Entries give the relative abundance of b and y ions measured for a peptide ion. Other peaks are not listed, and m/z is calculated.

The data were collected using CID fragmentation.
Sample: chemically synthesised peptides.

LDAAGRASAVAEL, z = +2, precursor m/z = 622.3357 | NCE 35
moz=229.118, RelativeIntensity=110, label=b2
moz=261.145, RelativeIntensity=50, label=y2
moz=300.155, RelativeIntensity=60, label=b3
moz=332.182, RelativeIntensity=170, label=y3
moz=371.193, RelativeIntensity=50, label=b4
moz=371.696, RelativeIntensity=10, label=b8++
moz=407.214, RelativeIntensity=10, label=b9++
moz=428.214, RelativeIntensity=10, label=b5
moz=431.250, RelativeIntensity=70, label=y4
moz=456.749, RelativeIntensity=60, label=b10++
moz=472.762, RelativeIntensity=30, label=y10++
moz=492.267, RelativeIntensity=100, label=b11++
moz=502.287, RelativeIntensity=50, label=y5
moz=508.280, RelativeIntensity=70, label=y11++
moz=556.788, RelativeIntensity=1000, label=b12++
moz=565.794, RelativeIntensity=110, label=y12++
moz=584.315, RelativeIntensity=80, label=b6
moz=589.319, RelativeIntensity=100, label=y6
moz=655.352, RelativeIntensity=70, label=b7
moz=660.356, RelativeIntensity=10, label=y7
moz=742.384, RelativeIntensity=110, label=b8
moz=813.421, RelativeIntensity=200, label=b9
moz=816.457, RelativeIntensity=10, label=y8
moz=873.479, RelativeIntensity=80, label=y9
moz=912.490, RelativeIntensity=610, label=b10
moz=944.516, RelativeIntensity=40, label=y10
moz=983.527, RelativeIntensity=360, label=b11
moz=1015.553, RelativeIntensity=160, label=y11
moz=1112.569, RelativeIntensity=40, label=b12

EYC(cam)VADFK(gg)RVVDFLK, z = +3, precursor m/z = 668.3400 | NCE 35
moz=293.113, RelativeIntensity=20, label=b2
moz=407.265, RelativeIntensity=120, label=y3
moz=438.769, RelativeIntensity=60, label=y7++
moz=453.144, RelativeIntensity=20, label=b3
moz=522.292, RelativeIntensity=20, label=y4
moz=559.838, RelativeIntensity=50, label=y8++
moz=621.361, RelativeIntensity=30, label=y5
moz=623.249, RelativeIntensity=10, label=b5
moz=633.372, RelativeIntensity=170, label=y9++
moz=642.296, RelativeIntensity=20, label=b9++
moz=690.885, RelativeIntensity=340, label=y10++
moz=720.429, RelativeIntensity=40, label=y6
moz=726.404, RelativeIntensity=1000, label=y11++
moz=775.938, RelativeIntensity=230, label=y12++
moz=798.877, RelativeIntensity=10, label=b12++
moz=855.953, RelativeIntensity=100, label=y13++
moz=872.412, RelativeIntensity=10, label=b13++
moz=928.954, RelativeIntensity=20, label=b14++
moz=937.485, RelativeIntensity=10, label=y14++

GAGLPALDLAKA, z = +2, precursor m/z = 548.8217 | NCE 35
moz=186.087, RelativeIntensity=40, label=b3
moz=218.150, RelativeIntensity=20, label=y2
moz=299.171, RelativeIntensity=240, label=b4
moz=399.740, RelativeIntensity=90, label=y8++
moz=402.271, RelativeIntensity=30, label=y4
moz=467.261, RelativeIntensity=20, label=b6
moz=484.792, RelativeIntensity=30, label=y10++
moz=504.298, RelativeIntensity=60, label=b11++
moz=517.298, RelativeIntensity=30, label=y5
moz=520.311, RelativeIntensity=10, label=y11++
moz=580.345, RelativeIntensity=40, label=b7
moz=630.382, RelativeIntensity=10, label=y6
moz=695.372, RelativeIntensity=10, label=b8
moz=701.419, RelativeIntensity=20, label=y7
moz=798.472, RelativeIntensity=1000, label=y8
moz=808.456, RelativeIntensity=10, label=b9
moz=879.493, RelativeIntensity=100, label=b10
moz=968.578, RelativeIntensity=20, label=y10

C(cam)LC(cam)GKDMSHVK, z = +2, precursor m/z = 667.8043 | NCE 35
moz=246.181, RelativeIntensity=250, label=y2
moz=274.122, RelativeIntensity=167, label=b2
moz=310.138, RelativeIntensity=28, label=b5++
moz=383.240, RelativeIntensity=56, label=y3
moz=433.172, RelativeIntensity=83, label=b7++
moz=434.153, RelativeIntensity=250, label=b3
moz=470.272, RelativeIntensity=111, label=y4
moz=491.174, RelativeIntensity=194, label=b4
moz=531.247, RelativeIntensity=611, label=y9++
moz=545.217, RelativeIntensity=583, label=b9++
moz=587.789, RelativeIntensity=56, label=y10++
moz=594.752, RelativeIntensity=972, label=b10++
moz=601.313, RelativeIntensity=1000, label=y5
moz=619.269, RelativeIntensity=556, label=b5
moz=716.340, RelativeIntensity=278, label=y6
moz=734.296, RelativeIntensity=333, label=b6
moz=844.435, RelativeIntensity=111, label=y7
moz=865.336, RelativeIntensity=111, label=b7
moz=901.456, RelativeIntensity=417, label=y8
moz=952.369, RelativeIntensity=139, label=b8
moz=1061.487, RelativeIntensity=250, label=y9
moz=1089.427, RelativeIntensity=306, label=b9
moz=1188.496, RelativeIntensity=222, label=b10

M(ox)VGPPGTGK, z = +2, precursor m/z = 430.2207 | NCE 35
moz=204.134, RelativeIntensity=20, label=y2
moz=247.111, RelativeIntensity=400, label=b2
moz=304.133, RelativeIntensity=180, label=b3
moz=305.182, RelativeIntensity=30, label=y3
moz=362.203, RelativeIntensity=60, label=y4
moz=459.256, RelativeIntensity=30, label=y5
moz=556.309, RelativeIntensity=330, label=y6
moz=613.330, RelativeIntensity=1000, label=y7
moz=656.307, RelativeIntensity=20, label=b7
moz=712.399, RelativeIntensity=30, label=y8
moz=713.329, RelativeIntensity=20, label=b8

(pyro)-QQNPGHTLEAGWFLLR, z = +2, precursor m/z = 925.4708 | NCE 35
moz=288.203, RelativeIntensity=20, label=y2
moz=354.141, RelativeIntensity=70, label=b3
moz=401.287, RelativeIntensity=60, label=y3
moz=451.194, RelativeIntensity=20, label=b4
moz=508.215, RelativeIntensity=40, label=b5
moz=548.355, RelativeIntensity=160, label=y4
moz=552.814, RelativeIntensity=10, label=y9++
moz=645.274, RelativeIntensity=290, label=b6
moz=671.867, RelativeIntensity=180, label=y11++
moz=700.378, RelativeIntensity=60, label=y12++
moz=734.435, RelativeIntensity=110, label=y5
moz=746.322, RelativeIntensity=220, label=b7
moz=748.904, RelativeIntensity=1000, label=y13++
moz=791.456, RelativeIntensity=370, label=y6
moz=805.926, RelativeIntensity=130, label=y14++
moz=859.406, RelativeIntensity=90, label=b8
moz=862.493, RelativeIntensity=600, label=y7
moz=988.448, RelativeIntensity=260, label=b9
moz=991.536, RelativeIntensity=510, label=y8
moz=1059.485, RelativeIntensity=170, label=b10
moz=1104.620, RelativeIntensity=520, label=y9
moz=1116.507, RelativeIntensity=70, label=b11
moz=1205.668, RelativeIntensity=880, label=y10
moz=1302.586, RelativeIntensity=90, label=b12
moz=1342.727, RelativeIntensity=170, label=y11
moz=1399.748, RelativeIntensity=60, label=y12
moz=1449.655, RelativeIntensity=60, label=b13
moz=1496.801, RelativeIntensity=40, label=y13
moz=1562.739, RelativeIntensity=50, label=b14
moz=1675.823, RelativeIntensity=80, label=b15

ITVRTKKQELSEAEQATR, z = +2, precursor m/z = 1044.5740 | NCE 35
moz=347.204, RelativeIntensity=44, label=y3
moz=470.309, RelativeIntensity=235, label=b4
moz=475.262, RelativeIntensity=662, label=y4
moz=571.356, RelativeIntensity=74, label=b5
moz=599.369, RelativeIntensity=29, label=b10++
moz=604.305, RelativeIntensity=103, label=y5
moz=631.305, RelativeIntensity=29, label=y11++
moz=642.885, RelativeIntensity=29, label=b11++
moz=675.342, RelativeIntensity=985, label=y6
moz=695.352, RelativeIntensity=29, label=y12++
moz=699.451, RelativeIntensity=235, label=b6
moz=707.407, RelativeIntensity=59, label=b12++
moz=742.925, RelativeIntensity=74, label=b13++
moz=759.400, RelativeIntensity=44, label=y13++
moz=804.385, RelativeIntensity=147, label=y7
moz=807.446, RelativeIntensity=132, label=b14++
moz=809.923, RelativeIntensity=118, label=y14++
moz=827.546, RelativeIntensity=323, label=b7
moz=871.476, RelativeIntensity=221, label=b15++
moz=887.974, RelativeIntensity=132, label=y15++
moz=891.417, RelativeIntensity=353, label=y8
moz=906.994, RelativeIntensity=221, label=b16++
moz=937.508, RelativeIntensity=368, label=y16++
moz=955.605, RelativeIntensity=132, label=b8
moz=957.518, RelativeIntensity=235, label=b17++
moz=988.032, RelativeIntensity=118, label=y17++
moz=1004.501, RelativeIntensity=1000, label=y9
moz=1084.647, RelativeIntensity=691, label=b9
moz=1133.543, RelativeIntensity=397, label=y10
moz=1197.731, RelativeIntensity=235, label=b10
moz=1261.602, RelativeIntensity=412, label=y11
moz=1284.763, RelativeIntensity=88, label=b11
moz=1389.697, RelativeIntensity=515, label=y12
moz=1413.806, RelativeIntensity=735, label=b12
moz=1484.843, RelativeIntensity=132, label=b13
moz=1517.792, RelativeIntensity=309, label=y13
moz=1613.886, RelativeIntensity=647, label=b14
moz=1618.839, RelativeIntensity=382, label=y14
moz=1741.944, RelativeIntensity=59, label=b15
moz=1812.981, RelativeIntensity=29, label=b16
moz=1914.029, RelativeIntensity=74, label=b17

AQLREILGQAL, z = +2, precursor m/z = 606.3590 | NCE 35
moz=203.139, RelativeIntensity=50, label=y2
moz=299.669, RelativeIntensity=30, label=b5++
moz=313.187, RelativeIntensity=40, label=b3
moz=331.198, RelativeIntensity=20, label=y3
moz=356.211, RelativeIntensity=10, label=b6++
moz=388.219, RelativeIntensity=170, label=y4
moz=412.753, RelativeIntensity=20, label=b7++
moz=441.264, RelativeIntensity=40, label=b8++
moz=450.269, RelativeIntensity=40, label=y8++
moz=469.288, RelativeIntensity=30, label=b4
moz=501.303, RelativeIntensity=180, label=y5
moz=505.293, RelativeIntensity=460, label=b9++
moz=506.811, RelativeIntensity=10, label=y9++
moz=540.812, RelativeIntensity=1000, label=b10++
moz=598.331, RelativeIntensity=20, label=b5
moz=711.415, RelativeIntensity=330, label=b6
moz=743.430, RelativeIntensity=10, label=y7
moz=824.499, RelativeIntensity=780, label=b7
moz=881.520, RelativeIntensity=120, label=b8
moz=899.531, RelativeIntensity=60, label=y8
moz=1009.579, RelativeIntensity=200, label=b9
moz=1080.616, RelativeIntensity=20, label=b10